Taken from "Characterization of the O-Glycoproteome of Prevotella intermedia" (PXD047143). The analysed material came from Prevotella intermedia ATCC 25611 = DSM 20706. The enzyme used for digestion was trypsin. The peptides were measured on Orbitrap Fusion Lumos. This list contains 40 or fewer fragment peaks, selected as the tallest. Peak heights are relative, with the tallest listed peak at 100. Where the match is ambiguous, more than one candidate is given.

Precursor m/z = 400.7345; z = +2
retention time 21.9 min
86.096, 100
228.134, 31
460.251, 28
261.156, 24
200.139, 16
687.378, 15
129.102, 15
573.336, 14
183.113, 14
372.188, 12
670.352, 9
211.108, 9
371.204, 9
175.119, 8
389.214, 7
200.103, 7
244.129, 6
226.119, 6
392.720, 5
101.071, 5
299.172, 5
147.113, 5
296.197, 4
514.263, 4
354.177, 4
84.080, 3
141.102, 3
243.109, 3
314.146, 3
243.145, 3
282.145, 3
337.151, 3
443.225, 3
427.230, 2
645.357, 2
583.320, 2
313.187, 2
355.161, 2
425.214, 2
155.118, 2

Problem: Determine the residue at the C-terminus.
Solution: Lysine (K).

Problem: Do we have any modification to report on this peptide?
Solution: No, there is none to report.

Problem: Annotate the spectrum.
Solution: 147.113 y1 | 261.156 y2 | 389.214 y3 | 460.251 y4 | 573.336 y5 | 687.378 y6 | 228.134 b2 | 129.102 y1-H2O | 243.145 y2-H2O | 244.129 y2-NH3 | 371.204 y3-H2O | 372.188 y3-NH3 | 443.225 y4-NH3 | 670.352 y6-NH3 | 211.108 b2-NH3 | 200.139 a2 | 200.103 internal AQ | 243.109 internal QN | 299.172 internal NIA | 313.187 internal IAQ | 314.146 internal AQN | 427.230 internal NIAQ | 84.080 immonium K-NH3 | 86.096 immonium L/I | 101.071 immonium Q

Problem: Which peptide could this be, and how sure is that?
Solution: INIAQNK
Estimated confidence: secure, 99%

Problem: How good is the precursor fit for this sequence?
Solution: The expected m/z is 400.7349, making the error -0.9 ppm.